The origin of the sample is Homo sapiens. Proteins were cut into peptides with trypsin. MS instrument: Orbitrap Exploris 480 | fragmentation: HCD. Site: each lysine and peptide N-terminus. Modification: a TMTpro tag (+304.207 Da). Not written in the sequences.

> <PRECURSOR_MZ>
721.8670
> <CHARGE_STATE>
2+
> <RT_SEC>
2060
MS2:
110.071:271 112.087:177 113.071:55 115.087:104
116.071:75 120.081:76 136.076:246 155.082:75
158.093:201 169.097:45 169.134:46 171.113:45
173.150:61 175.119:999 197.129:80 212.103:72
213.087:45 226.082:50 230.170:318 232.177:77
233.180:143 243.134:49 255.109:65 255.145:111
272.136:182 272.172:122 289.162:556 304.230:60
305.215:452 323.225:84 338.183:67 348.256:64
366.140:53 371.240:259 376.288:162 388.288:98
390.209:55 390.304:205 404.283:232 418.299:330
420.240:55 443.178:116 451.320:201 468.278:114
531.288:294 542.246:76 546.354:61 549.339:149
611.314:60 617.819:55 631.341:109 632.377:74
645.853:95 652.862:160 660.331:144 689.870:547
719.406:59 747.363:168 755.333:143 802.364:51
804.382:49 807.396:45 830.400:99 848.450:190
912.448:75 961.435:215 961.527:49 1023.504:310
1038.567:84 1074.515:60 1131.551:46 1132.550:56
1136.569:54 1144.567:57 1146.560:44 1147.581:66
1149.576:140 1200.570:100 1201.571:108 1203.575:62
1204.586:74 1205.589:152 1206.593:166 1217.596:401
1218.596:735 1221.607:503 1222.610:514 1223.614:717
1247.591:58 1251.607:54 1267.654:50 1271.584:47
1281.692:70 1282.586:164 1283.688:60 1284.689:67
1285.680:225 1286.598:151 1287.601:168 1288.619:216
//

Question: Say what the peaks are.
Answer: 112.087 = imm R-NH3, 158.093 = y1-NH3, 175.119 = y1, 272.136 = y2-NH3, 289.162 = y2, 305.215 = whole tag, 390.304 = a1, 418.299 = b1, 531.288 = y4, 549.339 = b2, 632.377 = b3-CH4SO, 660.331 = y5, 689.870 = precursor-CH4SO²⁺, 719.406 = b4-CH4SO, 747.363 = y6, 830.400 = y7-CH4SO, 848.450 = b5-CH4SO, 912.448 = b5, 961.435 = y8-CH4SO, 1136.569 = b7-H2O

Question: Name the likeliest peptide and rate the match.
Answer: LMM[Oxidation]SELENR (0.95)

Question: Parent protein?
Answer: Adenylate kinase 4, mitochondrial (AK4, P27144), residues 72 to 80.

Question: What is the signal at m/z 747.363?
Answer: m/z 747.363 represents y6, namely the last 6 residues (SELENR), charge 1+.

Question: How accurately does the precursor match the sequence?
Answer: Theoretical m/z 721.8688; mass error -2.4 ppm.